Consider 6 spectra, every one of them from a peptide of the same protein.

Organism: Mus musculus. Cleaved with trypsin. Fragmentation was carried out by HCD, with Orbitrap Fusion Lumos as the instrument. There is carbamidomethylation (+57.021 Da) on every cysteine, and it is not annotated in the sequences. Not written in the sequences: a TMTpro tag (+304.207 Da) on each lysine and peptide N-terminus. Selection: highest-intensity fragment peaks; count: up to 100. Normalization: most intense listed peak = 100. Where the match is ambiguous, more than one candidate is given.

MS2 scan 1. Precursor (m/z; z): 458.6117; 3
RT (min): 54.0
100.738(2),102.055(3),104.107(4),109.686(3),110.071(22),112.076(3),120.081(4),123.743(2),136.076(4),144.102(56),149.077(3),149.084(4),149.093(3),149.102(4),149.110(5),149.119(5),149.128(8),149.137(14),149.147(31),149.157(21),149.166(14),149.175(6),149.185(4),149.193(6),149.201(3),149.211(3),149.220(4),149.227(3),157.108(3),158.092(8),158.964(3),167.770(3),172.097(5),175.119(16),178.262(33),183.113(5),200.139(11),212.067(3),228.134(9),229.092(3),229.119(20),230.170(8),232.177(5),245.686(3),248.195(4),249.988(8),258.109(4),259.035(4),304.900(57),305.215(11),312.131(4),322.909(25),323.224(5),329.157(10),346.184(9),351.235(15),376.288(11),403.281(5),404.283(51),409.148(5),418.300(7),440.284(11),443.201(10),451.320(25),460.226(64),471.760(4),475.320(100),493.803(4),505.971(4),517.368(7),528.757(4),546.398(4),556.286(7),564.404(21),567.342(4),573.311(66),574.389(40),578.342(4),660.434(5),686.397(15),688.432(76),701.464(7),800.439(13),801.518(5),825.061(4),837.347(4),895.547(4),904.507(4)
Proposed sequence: VAVNILNNGR, probability 0.99
Marked peaks:
157.11 → y1-H2O
158.09 → y1-NH3
175.12 → y1
200.14 → int(NI-CO)
228.13 → int(NI)
229.09 → int(NN)
305.22 → intact tag
329.16 → y3-NH3
346.18 → y3
376.29 → a1
404.28 → b1
440.28 → int(VNIL)
443.20 → y4-NH3
460.23 → y4
475.32 → b2
546.40 → a3
556.29 → y5-NH3
573.31 → y5
574.39 → b3
660.43 → a4
686.40 → y6
688.43 → b4
800.44 → y7
801.52 → b5

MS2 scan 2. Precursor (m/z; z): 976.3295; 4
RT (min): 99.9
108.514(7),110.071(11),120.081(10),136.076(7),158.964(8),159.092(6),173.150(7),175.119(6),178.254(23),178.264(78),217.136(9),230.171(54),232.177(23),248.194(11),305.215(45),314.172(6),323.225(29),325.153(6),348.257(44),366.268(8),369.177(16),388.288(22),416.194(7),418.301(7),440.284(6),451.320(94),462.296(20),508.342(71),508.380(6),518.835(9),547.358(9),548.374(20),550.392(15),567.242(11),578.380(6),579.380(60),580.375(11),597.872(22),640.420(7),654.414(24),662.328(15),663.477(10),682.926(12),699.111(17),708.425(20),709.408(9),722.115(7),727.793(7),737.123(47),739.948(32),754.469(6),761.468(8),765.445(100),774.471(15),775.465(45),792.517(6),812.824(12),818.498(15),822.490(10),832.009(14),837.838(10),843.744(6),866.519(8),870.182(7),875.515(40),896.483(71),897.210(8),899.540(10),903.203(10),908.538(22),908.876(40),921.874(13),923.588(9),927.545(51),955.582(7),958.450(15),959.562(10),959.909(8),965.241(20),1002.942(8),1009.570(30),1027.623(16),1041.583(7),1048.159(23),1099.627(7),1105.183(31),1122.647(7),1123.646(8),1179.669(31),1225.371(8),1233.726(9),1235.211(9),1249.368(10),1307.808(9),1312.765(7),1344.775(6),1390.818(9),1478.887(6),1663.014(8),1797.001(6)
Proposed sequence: GKELTGLGNALKNPFGNVGLLMGEAGK, probability 0.90
Marked peaks:
120.08 → imm(F)
305.22 → intact tag
416.19 → int(NPFG)
451.32 → y1
462.30 → b3++
508.34 → y2
518.84 → b4++
579.38 → y3
597.87 → b6++
654.41 → b7++
682.93 → b8++
699.11 → b12+++
708.43 → y4
737.12 → b13+++
739.95 → b9++
765.45 → y5
775.47 → b10++
818.50 → b15+++
832.01 → b11++
875.52 → b17+++
896.48 → y6
908.54 → b18+++
908.88 → b18+++ M+1
923.59 → b3
927.55 → b19+++
965.24 → b20+++
1002.94 → b21+++
1009.57 → y7
1048.16 → b12++
1105.18 → b13++
1122.65 → y8
1123.65 → y8 M+1
1179.67 → y9
1307.81 → b7
1312.77 → b17++
1390.82 → b19++
1478.89 → b9
1663.01 → b11

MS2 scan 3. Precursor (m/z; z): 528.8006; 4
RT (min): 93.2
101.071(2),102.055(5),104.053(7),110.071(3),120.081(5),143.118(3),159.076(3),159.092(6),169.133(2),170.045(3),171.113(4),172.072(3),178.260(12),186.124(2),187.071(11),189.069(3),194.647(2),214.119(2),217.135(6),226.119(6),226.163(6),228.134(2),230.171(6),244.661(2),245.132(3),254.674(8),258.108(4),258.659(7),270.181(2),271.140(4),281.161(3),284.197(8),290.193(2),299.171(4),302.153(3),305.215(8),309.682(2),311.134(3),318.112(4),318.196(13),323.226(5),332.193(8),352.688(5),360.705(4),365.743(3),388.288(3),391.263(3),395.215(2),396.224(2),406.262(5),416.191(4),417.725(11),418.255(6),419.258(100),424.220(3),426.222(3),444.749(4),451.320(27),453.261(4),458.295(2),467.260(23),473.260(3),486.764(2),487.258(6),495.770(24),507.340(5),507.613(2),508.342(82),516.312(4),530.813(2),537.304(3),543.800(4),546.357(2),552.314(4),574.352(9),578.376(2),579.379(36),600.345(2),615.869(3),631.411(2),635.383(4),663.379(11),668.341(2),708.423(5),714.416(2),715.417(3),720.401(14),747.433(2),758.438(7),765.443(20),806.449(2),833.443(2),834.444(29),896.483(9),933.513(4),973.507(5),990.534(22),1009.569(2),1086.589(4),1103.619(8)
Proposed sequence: NPFGNVGLLMGEAGK, probability 0.99
Marked peaks:
102.06 → imm(E)
104.05 → imm(M)
120.08 → imm(F)
143.12 → int(GL-CO)
159.08 → int(GE-CO)
171.11 → int(GL)
172.07 → int(GN)
186.12 → int(NV-CO)
187.07 → int(GE)
189.07 → int(MG)
214.12 → int(NV)
217.14 → int(LM-CO)
226.16 → y1++
245.13 → int(LM)
254.67 → y2++
258.11 → int(GEA)
270.18 → int(VGL)
271.14 → int(GNV)
284.20 → int(GLL)
290.19 → y3++
302.15 → int(LMG)
305.22 → intact tag
318.11 → int(MGE)
391.26 → a1
416.19 → int(PFGN)
419.26 → b1
451.32 → y1
508.34 → y2
516.31 → b2
579.38 → y3
635.38 → a3
663.38 → b3
708.42 → y4
720.40 → b4
747.43 → y5-H2O
765.44 → y5
806.45 → a5
834.44 → b5
896.48 → y6
933.51 → b6
973.51 → b7-NH3
990.53 → b7
1009.57 → y7
1086.59 → b8-NH3
1103.62 → b8

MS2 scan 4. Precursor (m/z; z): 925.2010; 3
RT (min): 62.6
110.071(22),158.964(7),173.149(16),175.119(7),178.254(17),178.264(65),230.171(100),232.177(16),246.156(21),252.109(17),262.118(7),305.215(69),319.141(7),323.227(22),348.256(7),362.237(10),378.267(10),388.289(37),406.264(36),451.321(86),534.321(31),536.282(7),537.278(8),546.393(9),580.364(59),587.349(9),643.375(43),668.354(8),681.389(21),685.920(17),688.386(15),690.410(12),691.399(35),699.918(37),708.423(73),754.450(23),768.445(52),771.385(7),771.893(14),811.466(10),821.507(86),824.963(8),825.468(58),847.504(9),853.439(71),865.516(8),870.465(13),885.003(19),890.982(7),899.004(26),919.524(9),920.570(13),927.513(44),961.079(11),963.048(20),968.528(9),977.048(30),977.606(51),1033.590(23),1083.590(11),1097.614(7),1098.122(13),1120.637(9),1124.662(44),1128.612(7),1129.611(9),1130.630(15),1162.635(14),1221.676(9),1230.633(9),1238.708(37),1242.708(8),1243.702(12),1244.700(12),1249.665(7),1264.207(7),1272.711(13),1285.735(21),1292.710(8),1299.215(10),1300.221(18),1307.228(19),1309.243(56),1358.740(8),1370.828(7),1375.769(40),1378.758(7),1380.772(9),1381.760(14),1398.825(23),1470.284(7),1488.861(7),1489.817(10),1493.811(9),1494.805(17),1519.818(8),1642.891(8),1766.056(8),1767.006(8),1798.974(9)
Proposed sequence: TQFGDKIHNFGVIQEK, probability 0.99
Marked peaks:
110.07 → imm(H)
252.11 → int(HN)
262.12 → int(NF)
305.22 → intact tag
319.14 → int(NFG)
378.27 → a1
406.26 → b1
451.32 → y1
534.32 → b2
546.39 → int(KI)
580.36 → y2
643.38 → b6++
681.39 → b3
688.39 → y9++
690.41 → y3-H2O
691.40 → y3-NH3
699.92 → b7++
708.42 → y3
768.45 → b8++
821.51 → y4
825.47 → b9++
853.44 → b5
899.00 → b10++
919.52 → parent-NH3+++
920.57 → y5
927.51 → b11++
961.08 → y11++
968.53 → b12-NH3++
977.05 → b12++
977.61 → y6
1033.59 → b13++
1097.61 → b14++
1098.12 → b14++ M+1
1120.64 → y14++
1124.66 → y7
1221.68 → y8-NH3
1238.71 → y8
1285.74 → b6
1358.74 → y9-NH3
1370.83 → a7
1375.77 → y9
1398.83 → b7
1488.86 → y10

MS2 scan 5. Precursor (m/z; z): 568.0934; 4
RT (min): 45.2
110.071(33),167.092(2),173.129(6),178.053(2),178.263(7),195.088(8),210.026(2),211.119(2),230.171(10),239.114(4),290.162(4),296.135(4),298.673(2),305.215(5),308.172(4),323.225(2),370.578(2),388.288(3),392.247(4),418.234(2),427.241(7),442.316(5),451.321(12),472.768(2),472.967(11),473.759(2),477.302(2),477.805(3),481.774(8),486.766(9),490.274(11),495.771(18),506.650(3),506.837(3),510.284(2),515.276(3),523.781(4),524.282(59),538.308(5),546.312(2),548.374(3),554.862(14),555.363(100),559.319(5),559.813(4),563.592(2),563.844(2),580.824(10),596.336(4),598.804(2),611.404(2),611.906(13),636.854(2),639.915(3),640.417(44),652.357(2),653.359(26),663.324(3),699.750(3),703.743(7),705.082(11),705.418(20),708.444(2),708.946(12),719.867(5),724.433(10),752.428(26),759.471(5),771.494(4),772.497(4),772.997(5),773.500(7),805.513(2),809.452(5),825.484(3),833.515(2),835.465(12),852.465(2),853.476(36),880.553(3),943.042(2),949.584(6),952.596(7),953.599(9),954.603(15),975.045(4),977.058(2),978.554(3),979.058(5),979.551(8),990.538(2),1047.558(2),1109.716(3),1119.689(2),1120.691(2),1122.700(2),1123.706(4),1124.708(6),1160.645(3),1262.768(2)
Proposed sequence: SFGGVTHGLPEKK, probability 0.99
Marked peaks:
110.07 → imm(H)
167.09 → int(HG-CO)
195.09 → int(HG)
211.12 → int(TH-CO)
239.11 → int(TH)
296.14 → int(THG)
305.22 → intact tag
308.17 → int(HGL)
370.58 → y4+++
392.25 → b1
442.32 → y2++
451.32 → y1
472.97 → y7+++
486.77 → b7-H2O++
495.77 → b7++
506.65 → y8+++
506.84 → y3++
515.28 → b8-H2O++
524.28 → b8++
555.36 → y4++
563.59 → parent-H2O++++
563.84 → parent-H2O++++ M+1
580.82 → b9++
596.34 → b3
611.91 → y5++
640.42 → y6++
653.36 → b4
708.95 → y7++
724.43 → a5
752.43 → b5
759.47 → y8++
825.48 → a6
835.47 → b6-H2O
853.48 → b6
990.54 → b7
1047.56 → b8
1109.72 → y4
1160.65 → b9

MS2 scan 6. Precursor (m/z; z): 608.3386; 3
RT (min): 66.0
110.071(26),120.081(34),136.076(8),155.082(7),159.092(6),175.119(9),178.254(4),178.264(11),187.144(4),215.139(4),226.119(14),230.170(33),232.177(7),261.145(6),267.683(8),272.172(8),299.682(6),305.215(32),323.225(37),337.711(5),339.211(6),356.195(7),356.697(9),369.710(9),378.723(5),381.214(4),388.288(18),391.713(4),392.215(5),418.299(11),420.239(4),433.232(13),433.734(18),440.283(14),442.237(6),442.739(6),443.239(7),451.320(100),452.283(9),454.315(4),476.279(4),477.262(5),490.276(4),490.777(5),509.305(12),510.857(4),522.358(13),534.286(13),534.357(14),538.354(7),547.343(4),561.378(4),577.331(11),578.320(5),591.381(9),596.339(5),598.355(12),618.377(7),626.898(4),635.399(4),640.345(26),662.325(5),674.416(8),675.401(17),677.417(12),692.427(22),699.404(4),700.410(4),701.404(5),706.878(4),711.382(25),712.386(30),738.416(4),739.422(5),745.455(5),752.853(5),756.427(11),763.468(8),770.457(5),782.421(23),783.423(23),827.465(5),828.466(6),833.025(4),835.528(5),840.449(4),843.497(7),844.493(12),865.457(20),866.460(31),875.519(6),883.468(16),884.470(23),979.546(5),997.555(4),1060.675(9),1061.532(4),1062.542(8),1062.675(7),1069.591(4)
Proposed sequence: FGMAATLAGTM[Oxidation]K, probability 0.99
Marked peaks:
120.08 → imm(F)
267.68 → y2-CH4SO++
299.68 → y2++
305.22 → intact tag
369.71 → y4-H2O++
451.32 → y1
452.28 → b1
509.31 → b2
534.36 → y2-CH4SO
598.36 → y2
640.35 → b3
692.43 → y4-CH4SO
699.40 → y3
711.38 → b4
738.42 → y4-H2O
756.43 → y4
763.47 → y5-CH4SO
782.42 → b5
783.42 → b5 M+1
827.47 → y5
865.46 → b6-H2O
883.47 → b6

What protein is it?
Very long-chain specific acyl-CoA dehydrogenase, mitochondrial (Acadvl, P50544).

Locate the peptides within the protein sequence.
SFGGVTHGLPEKK (288-300), VAVNILNNGR (333-342), FGMAATLAGTMK (343-354), TQFGDKIHNFGVIQEK (368-383), GKELTGLGNALKNPFGNVGLLMGEAGK (482-508), NPFGNVGLLMGEAGK (494-508).

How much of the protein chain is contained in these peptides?
12% of the sequence (78 out of 656 residues).